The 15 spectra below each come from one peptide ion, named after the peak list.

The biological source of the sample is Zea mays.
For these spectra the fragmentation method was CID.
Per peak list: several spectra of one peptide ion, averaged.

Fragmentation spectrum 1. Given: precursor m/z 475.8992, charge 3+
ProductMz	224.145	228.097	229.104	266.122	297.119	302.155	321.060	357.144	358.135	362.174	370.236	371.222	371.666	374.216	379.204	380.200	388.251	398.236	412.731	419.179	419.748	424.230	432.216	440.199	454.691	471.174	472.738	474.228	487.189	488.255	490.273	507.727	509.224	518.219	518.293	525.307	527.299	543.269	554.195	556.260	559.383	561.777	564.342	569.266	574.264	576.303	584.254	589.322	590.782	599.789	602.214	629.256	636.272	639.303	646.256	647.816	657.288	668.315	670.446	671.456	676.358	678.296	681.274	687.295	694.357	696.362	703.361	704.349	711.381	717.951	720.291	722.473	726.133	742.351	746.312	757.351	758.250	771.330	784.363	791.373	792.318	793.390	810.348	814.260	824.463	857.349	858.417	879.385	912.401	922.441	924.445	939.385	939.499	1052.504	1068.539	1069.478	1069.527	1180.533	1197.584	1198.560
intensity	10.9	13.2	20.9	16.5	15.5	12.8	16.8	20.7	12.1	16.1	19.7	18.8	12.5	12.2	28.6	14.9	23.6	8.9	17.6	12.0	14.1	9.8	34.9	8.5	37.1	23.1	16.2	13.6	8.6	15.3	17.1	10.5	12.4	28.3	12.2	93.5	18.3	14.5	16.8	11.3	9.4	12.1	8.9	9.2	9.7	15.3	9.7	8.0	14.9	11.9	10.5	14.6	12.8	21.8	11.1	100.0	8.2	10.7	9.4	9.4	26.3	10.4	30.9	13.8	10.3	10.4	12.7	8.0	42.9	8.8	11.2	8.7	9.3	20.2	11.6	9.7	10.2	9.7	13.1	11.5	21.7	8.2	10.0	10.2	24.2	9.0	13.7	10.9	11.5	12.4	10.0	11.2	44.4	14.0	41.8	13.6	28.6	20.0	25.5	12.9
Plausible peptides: {"MPEEDLWHQLK": "high"}
Calculated monoisotopic mass: 1424.6758 Da
Peak labels:
y3 388.251
y4 525.307
y5 711.381
y6 824.463
y6^2 412.731
y7 939.499
y8 1068.539
y9 1197.584
y10^2 647.816
y10^3 432.216
b2 229.104
b3 358.135
b4 487.189
b5 602.214
y3-18 370.236
y3-17 371.222
y5-17 694.357
y7-17 922.441
y9-17 1180.533
y9-17^2 590.782
y10-17^2 639.303
internal HQL 379.204
internal PEED 471.174
internal PEEDL 584.254
y8 13C 1069.527

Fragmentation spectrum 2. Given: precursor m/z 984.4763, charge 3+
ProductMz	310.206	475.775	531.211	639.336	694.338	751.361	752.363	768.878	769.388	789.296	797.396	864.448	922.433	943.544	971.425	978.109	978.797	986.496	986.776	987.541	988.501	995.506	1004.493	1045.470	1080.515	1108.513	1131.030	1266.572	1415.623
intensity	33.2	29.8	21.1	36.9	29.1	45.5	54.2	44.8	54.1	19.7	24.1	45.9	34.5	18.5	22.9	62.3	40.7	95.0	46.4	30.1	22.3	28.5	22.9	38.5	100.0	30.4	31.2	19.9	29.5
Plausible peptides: {"LPVLVHFHGGGYC[Carbamidomethyl]VGSYDELGGADYLR": "fairly high"}
Calculated monoisotopic mass: 2950.4072 Da
Peak labels:
y6 694.338
y7 751.361
y8 864.448
y10 1108.513
y13 1415.623
b3 310.206
b8 943.544
b12^2 639.336
b14^2 768.878
b15^2 797.396
b17^2 922.433
precursor-17^3 978.797
b14^2 13C 769.388

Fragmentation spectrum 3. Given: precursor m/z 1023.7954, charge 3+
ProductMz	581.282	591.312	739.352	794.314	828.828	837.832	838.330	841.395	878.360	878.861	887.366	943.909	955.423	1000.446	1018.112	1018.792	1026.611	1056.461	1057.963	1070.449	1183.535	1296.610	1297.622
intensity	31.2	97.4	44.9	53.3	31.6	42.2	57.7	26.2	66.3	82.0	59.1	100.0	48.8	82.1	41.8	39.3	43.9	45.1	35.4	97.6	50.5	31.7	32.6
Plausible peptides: {"LHFHDC[Carbamidomethyl]FVQGC[Carbamidomethyl]DASVLLDDTASFTGEK": "fairly high"}
Calculated monoisotopic mass: 3068.3644 Da
Peak labels:
y5 581.282
y7 739.352
y9 955.423
y10 1070.449
y11 1183.535
y12 1296.610
b8 1056.461
b13^2 794.314
b14^2 837.832
b15^2 887.366
b16^2 943.909
b17^2 1000.446
b18^2 1057.963
b14-18^2 828.828
b15-18^2 878.360
b15-17^2 878.861
precursor-17^3 1018.112
b14^2 13C 838.330
y12 13C 1297.622

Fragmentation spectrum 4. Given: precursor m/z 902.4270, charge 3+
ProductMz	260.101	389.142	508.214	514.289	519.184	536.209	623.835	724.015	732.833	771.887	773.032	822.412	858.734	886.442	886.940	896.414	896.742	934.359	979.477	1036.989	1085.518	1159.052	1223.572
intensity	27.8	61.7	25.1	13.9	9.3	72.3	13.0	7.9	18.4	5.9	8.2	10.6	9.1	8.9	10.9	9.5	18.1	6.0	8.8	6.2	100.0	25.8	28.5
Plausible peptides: {"MQEFPDWQTSALSDGLHFTPVGNK": "fairly high"}
Calculated monoisotopic mass: 2704.2592 Da
Peak labels:
y5 514.289
y15^2 771.887
y16^2 822.412
y17^2 886.442
y18^2 979.477
y19^2 1036.989
y20^2 1085.518
y21^2 1159.052
y21^3 773.032
y22^2 1223.572
y23^3 858.734
b2 260.101
b3 389.142
b4 536.209
b7 934.359
b4-17 519.184
a4 508.214
precursor-18^3 896.414
precursor-17^3 896.742
y17^2 13C 886.940

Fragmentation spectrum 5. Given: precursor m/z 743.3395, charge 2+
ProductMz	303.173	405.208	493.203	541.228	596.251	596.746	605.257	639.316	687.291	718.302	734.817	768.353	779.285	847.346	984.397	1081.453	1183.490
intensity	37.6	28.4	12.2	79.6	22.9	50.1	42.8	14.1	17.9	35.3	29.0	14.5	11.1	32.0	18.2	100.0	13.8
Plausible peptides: {"LYQPHEGNEDQR": "high"}
Calculated monoisotopic mass: 1484.6644 Da
Peak labels:
y2 303.173
y6 718.302
y7 847.346
y8 984.397
y9 1081.453
y9^2 541.228
y10^2 605.257
b3 405.208
b5 639.316
b6 768.353
b10 1183.490
y10-18^2 596.251
y10-17^2 596.746
precursor-17^2 734.817

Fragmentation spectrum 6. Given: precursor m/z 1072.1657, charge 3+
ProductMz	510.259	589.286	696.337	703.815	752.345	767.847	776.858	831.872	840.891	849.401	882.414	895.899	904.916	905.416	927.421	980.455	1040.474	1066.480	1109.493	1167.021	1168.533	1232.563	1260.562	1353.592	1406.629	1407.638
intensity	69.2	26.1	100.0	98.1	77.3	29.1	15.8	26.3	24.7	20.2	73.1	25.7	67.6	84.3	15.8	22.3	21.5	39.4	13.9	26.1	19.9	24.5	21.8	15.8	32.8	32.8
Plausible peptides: {"PAGAAAAWWGTQQQQQQPAEEEVYEDAVR": "fairly high"}
Calculated monoisotopic mass: 3213.4752 Da
Peak labels:
y5 589.286
y6 752.345
y8 980.455
y9 1109.493
y12 1406.629
y12^2 703.815
y13^2 767.847
y14^2 831.872
y15^2 895.899
y20^2 1167.021
b7 510.259
b8 696.337
b9 882.414
b11 1040.474
b12 1168.533
precursor-17^3 1066.480
y12 13C 1407.638

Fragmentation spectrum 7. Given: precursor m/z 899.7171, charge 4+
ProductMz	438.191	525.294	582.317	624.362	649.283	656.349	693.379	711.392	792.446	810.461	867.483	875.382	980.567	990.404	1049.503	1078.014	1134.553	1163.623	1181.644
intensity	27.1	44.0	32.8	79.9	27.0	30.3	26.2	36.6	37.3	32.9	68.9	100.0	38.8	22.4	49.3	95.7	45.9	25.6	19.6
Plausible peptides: {"PLTNVVSVGIGGSFLGPLFVHTALQTDPEAAEC[Carbamidomethyl]AK": "fairly high"}
Calculated monoisotopic mass: 3594.8392 Da
Taxon: Zea mays
Peak labels:
y6 649.283
y8 875.382
y8^2 438.191
y9 990.404
y19^2 1049.503
y20^2 1078.014
y21^2 1134.553
b5 525.294
b6 624.362
b7 711.392
b8 810.461
b9 867.483
b10 980.567
b13 1181.644
b7-18 693.379
b8-18 792.446
b13-18 1163.623

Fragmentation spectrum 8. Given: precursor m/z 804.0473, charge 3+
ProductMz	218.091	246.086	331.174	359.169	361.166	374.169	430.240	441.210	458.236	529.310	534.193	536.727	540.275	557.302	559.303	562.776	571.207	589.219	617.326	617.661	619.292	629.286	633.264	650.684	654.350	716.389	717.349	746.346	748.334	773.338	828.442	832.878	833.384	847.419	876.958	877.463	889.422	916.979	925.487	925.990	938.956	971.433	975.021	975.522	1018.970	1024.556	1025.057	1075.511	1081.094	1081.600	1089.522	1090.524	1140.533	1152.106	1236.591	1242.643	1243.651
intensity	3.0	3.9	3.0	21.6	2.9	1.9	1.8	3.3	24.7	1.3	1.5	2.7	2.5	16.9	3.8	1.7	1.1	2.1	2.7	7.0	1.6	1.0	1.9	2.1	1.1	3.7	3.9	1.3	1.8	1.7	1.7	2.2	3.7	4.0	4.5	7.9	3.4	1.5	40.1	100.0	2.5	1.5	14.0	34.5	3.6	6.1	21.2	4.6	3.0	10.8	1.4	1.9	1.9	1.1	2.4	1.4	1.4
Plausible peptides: {"MELC[Carbamidomethyl]VIGLHAPSMGGIDYMTSK": "fairly high"}
Calculated monoisotopic mass: 2409.1201 Da
Peak labels:
y5 629.286
y9 971.433
y16^2 832.878
y17^2 889.422
y18^2 938.956
y19^2 1018.970
y20^2 1075.511
y20^3 717.349
b3 374.169
b4 534.193
b5 633.264
b6 746.346
b10^2 562.776
y16^2 13C 833.384

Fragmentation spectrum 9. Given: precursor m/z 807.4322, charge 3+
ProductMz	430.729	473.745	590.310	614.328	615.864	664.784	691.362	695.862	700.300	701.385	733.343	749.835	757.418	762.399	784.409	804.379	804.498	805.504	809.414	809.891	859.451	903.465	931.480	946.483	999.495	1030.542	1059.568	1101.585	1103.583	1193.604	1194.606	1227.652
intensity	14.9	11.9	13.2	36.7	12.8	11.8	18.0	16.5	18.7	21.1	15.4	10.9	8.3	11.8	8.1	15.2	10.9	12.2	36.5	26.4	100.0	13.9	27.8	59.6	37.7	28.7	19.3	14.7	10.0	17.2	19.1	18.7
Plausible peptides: {"LIAPSSQSFVYPALSPATQSSLR": "fairly high"}
Calculated monoisotopic mass: 2419.2747 Da
Peak labels:
y6 691.362
y7 762.399
y8 859.451
y9 946.483
y9^2 473.745
y10 1059.568
y12 1227.652
y12^2 614.328
y13^2 695.862
b8 784.409
b9 931.480
b10 1030.542
b11 1193.604
b11 13C 1194.606

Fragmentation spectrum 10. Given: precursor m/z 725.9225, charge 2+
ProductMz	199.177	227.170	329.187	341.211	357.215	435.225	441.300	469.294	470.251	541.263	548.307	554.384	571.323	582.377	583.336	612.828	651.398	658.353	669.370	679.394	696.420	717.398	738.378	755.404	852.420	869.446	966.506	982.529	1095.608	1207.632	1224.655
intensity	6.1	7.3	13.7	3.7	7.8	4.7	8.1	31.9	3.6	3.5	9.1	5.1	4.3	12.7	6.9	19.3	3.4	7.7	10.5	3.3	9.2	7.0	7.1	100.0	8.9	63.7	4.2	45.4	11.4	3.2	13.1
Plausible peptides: {"LIEILNPSNKPGR": "high"}
Calculated monoisotopic mass: 1449.8304 Da
Peak labels:
y3 329.187
y5 571.323
y6 658.353
y7 755.404
y8 869.446
y8^2 435.225
y9 982.529
y10 1095.608
y10^2 548.307
y11 1224.655
y11^2 612.828
y12^2 669.370
b2 227.170
b4 469.294
b5 582.377
b6 696.420
y7-17 738.378
y8-17 852.420
y11-17 1207.632
b6-17 679.394
a2 199.177
a4 441.300
a5 554.384
precursor-17^2 717.398
internal ILN 341.211
internal EILN 470.251

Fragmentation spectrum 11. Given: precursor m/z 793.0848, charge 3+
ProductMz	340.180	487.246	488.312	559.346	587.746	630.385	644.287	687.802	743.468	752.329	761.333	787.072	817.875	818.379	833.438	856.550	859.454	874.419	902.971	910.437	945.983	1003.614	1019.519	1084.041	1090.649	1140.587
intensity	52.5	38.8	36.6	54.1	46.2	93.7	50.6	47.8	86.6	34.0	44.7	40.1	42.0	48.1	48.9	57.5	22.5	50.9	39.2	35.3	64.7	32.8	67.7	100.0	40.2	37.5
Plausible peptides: {"PLEFSSSDSSHLSFLLAASILR": "high"}
Calculated monoisotopic mass: 2376.2325 Da
Peak labels:
y4 488.312
y5 559.346
y6 630.385
y7 743.468
y8 856.550
y9 1003.614
y10 1090.649
y18^2 945.983
y19^2 1019.519
y20^2 1084.041
y21^2 1140.587
b3 340.180
b4 487.246
b11^2 587.746
b12^2 644.287
b13^2 687.802
b14^2 761.333
b15^2 817.875
b16^2 874.419
b14-18^2 752.329
precursor-18^3 787.072
b15^2 13C 818.379

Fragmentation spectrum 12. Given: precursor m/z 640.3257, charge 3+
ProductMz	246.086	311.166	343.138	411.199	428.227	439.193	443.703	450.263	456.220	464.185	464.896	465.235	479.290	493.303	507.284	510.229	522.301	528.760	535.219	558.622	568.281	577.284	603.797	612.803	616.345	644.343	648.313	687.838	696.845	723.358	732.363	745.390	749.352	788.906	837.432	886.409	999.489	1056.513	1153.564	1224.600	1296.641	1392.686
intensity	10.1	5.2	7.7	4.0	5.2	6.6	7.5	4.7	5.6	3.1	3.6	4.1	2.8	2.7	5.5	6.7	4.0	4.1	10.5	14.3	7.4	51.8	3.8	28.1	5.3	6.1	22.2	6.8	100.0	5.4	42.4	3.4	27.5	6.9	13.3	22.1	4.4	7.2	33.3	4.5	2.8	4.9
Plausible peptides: {"MNPLAPAAPGLHTLAC[Carbamidomethyl]ER": "high"}
Calculated monoisotopic mass: 1917.9553 Da
Peak labels:
y3 464.185
y4 535.219
y6 749.352
y7 886.409
y7^2 443.703
y8 999.489
y9 1056.513
y9^2 528.760
y10 1153.564
y10^2 577.284
y11 1224.600
y11^2 612.803
y13 1392.686
y13^2 696.845
y14^2 732.363
y15^2 788.906
y16^2 837.432
y16^3 558.622
b2 246.086
b3 343.138
b4 456.220
y10-18^2 568.281
y11-18^2 603.797
y13-18^2 687.838
y14-18^2 723.358
b4-17 439.193
b5-17 510.229
a4 428.227
internal APAA 311.166
internal PLAPA 450.263
internal PAAPGL 507.284

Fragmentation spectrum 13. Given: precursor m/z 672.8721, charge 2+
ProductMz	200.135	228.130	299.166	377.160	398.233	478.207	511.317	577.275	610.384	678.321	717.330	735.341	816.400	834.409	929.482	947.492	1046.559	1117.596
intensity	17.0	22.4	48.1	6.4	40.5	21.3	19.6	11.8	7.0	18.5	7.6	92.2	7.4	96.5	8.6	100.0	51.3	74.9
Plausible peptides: {"NIAVIVGTVTDDK": "high"}
Calculated monoisotopic mass: 1343.7296 Da
Peak labels:
y3 377.160
y4 478.207
y5 577.275
y6 678.321
y7 735.341
y8 834.409
y9 947.492
y10 1046.559
y11 1117.596
b2 228.130
b3 299.166
b4 398.233
b5 511.317
b6 610.384
y7-18 717.330
y8-18 816.400
y9-18 929.482
a2 200.135

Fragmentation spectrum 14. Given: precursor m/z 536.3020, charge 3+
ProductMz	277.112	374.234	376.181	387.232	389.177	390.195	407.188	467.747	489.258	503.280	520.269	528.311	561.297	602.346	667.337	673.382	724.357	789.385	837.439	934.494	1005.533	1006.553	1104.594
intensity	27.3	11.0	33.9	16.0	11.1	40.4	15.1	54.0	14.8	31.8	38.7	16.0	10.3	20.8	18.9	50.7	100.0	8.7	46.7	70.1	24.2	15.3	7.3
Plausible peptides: {"LLFEVAPLGFLMEK": "high"}
Calculated monoisotopic mass: 1605.8840 Da
Peak labels:
y3 407.188
y4 520.269
y5 667.337
y6 724.357
y7 837.439
y8 934.494
y8^2 467.747
y9 1005.533
y10 1104.594
b3 374.234
b4 503.280
b5 602.346
b6 673.382
y3-18 389.177
internal FE 277.112
internal FEV 376.181
internal LFE 390.195
internal LFEV 489.258
internal PLGFL 528.311
y9 13C 1006.553

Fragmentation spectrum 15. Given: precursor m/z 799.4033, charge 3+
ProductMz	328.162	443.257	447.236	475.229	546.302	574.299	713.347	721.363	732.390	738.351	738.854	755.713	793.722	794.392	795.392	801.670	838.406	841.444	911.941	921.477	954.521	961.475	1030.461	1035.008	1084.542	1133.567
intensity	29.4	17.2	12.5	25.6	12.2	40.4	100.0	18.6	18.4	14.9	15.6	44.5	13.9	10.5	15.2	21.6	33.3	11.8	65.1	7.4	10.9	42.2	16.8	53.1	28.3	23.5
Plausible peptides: {"MPVFVFSLYNEDLKPGPGTER": "fairly high"}
Calculated monoisotopic mass: 2395.1882 Da
Peak labels:
y7 713.347
y8 841.444
y9 954.521
y13^2 738.351
y15^2 838.406
y16^2 911.941
y17^2 961.475
y18^2 1035.008
y20^3 755.713
b3 328.162
b4 475.229
b5 574.299
b6 721.363
b8 921.477
b9 1084.542
a4 447.236
a5 546.302
precursor-17^3 793.722
internal PVFV 443.257
y13^2 13C 738.854